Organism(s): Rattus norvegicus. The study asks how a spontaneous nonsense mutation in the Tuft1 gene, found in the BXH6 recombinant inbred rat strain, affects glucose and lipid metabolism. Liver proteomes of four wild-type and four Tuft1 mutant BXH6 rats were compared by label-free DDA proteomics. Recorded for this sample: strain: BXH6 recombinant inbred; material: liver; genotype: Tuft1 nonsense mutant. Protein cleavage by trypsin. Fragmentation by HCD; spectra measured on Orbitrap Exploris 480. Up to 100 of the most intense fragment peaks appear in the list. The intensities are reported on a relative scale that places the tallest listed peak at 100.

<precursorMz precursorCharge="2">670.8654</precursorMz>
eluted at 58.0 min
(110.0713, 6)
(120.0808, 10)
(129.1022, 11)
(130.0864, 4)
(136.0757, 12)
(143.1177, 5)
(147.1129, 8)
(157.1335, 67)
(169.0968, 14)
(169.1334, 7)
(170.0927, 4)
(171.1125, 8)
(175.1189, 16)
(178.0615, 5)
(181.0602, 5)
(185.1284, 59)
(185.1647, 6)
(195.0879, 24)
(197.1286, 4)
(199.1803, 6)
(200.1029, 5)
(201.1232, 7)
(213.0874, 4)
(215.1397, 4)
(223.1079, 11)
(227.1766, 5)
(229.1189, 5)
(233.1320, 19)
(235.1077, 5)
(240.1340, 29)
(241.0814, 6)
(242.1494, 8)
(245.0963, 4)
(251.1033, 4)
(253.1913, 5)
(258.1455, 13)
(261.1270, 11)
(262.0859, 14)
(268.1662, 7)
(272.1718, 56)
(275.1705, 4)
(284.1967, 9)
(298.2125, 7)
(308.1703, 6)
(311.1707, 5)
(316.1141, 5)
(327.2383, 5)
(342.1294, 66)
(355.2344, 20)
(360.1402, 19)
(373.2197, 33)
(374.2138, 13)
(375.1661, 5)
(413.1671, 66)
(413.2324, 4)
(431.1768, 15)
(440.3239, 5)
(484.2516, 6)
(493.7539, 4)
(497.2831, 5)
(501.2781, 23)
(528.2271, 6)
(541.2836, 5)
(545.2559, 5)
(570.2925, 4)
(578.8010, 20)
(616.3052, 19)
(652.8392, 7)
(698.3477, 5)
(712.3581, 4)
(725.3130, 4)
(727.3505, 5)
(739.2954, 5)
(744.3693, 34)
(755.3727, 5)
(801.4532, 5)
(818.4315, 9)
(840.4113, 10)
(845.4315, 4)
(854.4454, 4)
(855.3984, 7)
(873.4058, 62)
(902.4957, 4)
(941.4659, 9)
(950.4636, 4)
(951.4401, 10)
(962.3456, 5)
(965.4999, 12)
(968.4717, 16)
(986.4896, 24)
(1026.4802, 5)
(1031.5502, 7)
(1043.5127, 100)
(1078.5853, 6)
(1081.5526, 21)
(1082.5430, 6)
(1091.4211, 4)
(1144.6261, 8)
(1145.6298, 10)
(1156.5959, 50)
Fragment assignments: 143.1177 [internal LG-CO], 157.1335 [a2], 171.1125 [internal LG], 175.1189 [y1], 185.1284 [b2], 199.1803 [internal IL-CO], 227.1766 [internal IL], 284.1967 [internal ILG], 298.2125 [b3], 327.2383 [a4], 355.2344 [b4], 373.2197 [y3], 484.2516 [y4-NH3], 493.7539 [y8++], 501.2781 [y4], 570.2925 [y10-NH3++], 578.8010 [y10++], 616.3052 [y5], 744.3693 [y6], 855.3984 [y7-H2O], 873.4058 [y7], 968.4717 [y8-H2O], 986.4896 [y8], 1026.4802 [y9-NH3], 1043.5127 [y9], 1156.5959 [y10]
Proposed sequence: AILGLEQDQPTR (very strong, 99%)
Elemental formula: C57H97N17O20
Monoisotopic mass: 1339.7096 Da
Precursor error: +5.0 ppm
Explained intensity: 45%
Bond coverage: 9 of 11
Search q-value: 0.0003
Taxon: Rattus norvegicus
Residues whose order the peaks leave open: A1-I2, P10-T11